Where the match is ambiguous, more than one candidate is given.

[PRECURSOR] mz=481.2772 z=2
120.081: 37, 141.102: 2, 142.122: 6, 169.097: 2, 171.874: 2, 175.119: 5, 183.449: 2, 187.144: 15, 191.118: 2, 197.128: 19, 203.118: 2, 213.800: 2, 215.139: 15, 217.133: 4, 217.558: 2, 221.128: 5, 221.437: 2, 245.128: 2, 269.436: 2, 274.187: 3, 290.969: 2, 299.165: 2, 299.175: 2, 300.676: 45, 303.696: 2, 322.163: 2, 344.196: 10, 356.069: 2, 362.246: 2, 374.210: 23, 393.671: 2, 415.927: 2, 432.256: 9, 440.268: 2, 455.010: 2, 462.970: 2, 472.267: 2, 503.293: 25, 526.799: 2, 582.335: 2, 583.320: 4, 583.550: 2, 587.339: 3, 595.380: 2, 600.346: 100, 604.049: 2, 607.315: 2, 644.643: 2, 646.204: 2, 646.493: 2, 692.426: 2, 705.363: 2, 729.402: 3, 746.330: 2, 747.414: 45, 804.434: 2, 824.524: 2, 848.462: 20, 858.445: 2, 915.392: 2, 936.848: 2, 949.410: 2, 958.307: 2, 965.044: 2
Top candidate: ITFPAGTVR (confidence 0.99)
Elemental formula: C44H72N12O12 | Calculated monoisotopic mass: 960.5393 Da | Error: +0.6 ppm | Explained intensity: 82% | Bond coverage: 7 of 8 | Measured neutral mass: 960.540 Da | Stretches of unproven order: G6-T7
Fragment assignments: 175.119 is y1; 274.187 is y2; 432.256 is y4; 503.293 is y5; 600.346 is y6; 300.676 is y6++; 747.414 is y7; 374.210 is y7++; 848.462 is y8; 215.139 is b2; 582.335 is y6-H2O; 583.320 is y6-NH3; 729.402 is y7-H2O; 197.128 is b2-H2O; 344.196 is b3-H2O; 187.144 is a2; 472.267 is prec-H2O++; 141.102 is int PA-CO; 169.097 is int PA; 217.133 is int FP-CO; 245.128 is int FP; 120.081 is immonium F

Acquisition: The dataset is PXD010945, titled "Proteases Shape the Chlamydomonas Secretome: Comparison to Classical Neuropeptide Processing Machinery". Origin (species): Chlamydomonas reinhardtii. Experimental condition: material: soluble secretome of mating gametes; extract: SDS-PAGE gel slice, tryptic digest. Protease: trypsin. Note that the instrument was Orbitrap Fusion.